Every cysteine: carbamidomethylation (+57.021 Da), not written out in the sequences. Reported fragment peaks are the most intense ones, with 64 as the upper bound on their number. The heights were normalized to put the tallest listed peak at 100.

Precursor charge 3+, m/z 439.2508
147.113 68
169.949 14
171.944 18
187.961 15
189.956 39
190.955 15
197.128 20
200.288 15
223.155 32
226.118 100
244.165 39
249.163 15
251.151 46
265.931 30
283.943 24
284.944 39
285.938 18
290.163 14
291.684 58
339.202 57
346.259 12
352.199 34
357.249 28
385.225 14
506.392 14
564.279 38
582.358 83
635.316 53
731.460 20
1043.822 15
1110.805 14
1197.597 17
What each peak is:
y(1) 147.113
y(2) 244.165
y(3) 357.249
y(5) 582.358
y(5)^2+ 291.684
b(2) 251.151
b(3) 352.199
b(5) 564.279
b(6) 635.316
a(2) 223.155
internal VP 197.128
internal PQ 226.118
internal PQL 339.202
Suggested sequence: HITPDAVPQLPK 0.99
Precursor mass error: +0.7 ppm
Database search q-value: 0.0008
Peptide ends: one end was not made by the enzyme
Residues whose order the peaks leave open: H1-I2, P4-D5, P8-Q9

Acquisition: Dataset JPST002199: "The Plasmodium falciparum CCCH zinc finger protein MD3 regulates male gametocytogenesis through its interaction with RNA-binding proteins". Digestion protease: trypsin. Fragmentation technique: HCD.